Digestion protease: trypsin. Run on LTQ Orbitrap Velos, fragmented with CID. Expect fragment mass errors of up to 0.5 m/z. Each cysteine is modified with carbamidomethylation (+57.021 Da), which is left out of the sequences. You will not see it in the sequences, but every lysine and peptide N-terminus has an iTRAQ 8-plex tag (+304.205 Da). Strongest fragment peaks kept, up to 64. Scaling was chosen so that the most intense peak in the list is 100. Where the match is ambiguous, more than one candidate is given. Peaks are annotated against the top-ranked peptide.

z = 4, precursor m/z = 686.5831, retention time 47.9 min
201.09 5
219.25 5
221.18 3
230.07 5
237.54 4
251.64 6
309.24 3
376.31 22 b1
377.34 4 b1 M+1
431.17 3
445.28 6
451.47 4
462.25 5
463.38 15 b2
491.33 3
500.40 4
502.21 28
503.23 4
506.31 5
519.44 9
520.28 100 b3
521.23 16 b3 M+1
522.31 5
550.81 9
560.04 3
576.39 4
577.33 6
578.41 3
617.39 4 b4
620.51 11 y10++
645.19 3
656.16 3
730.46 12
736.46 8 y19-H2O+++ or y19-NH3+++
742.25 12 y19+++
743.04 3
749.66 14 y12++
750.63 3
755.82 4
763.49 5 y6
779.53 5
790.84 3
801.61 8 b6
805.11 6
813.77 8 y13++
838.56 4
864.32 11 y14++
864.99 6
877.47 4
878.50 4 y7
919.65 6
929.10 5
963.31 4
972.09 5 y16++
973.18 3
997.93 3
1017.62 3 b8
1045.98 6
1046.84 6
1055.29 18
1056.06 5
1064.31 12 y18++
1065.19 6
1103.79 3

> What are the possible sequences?
ASGPPSSETQEEFVDDFRVGER
Match confidence: firm, 99%
Alternative assignments: nothing close

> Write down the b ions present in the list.
b1, b2, b3, b4, b6 and b8.

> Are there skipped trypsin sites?
n = 1; after R18.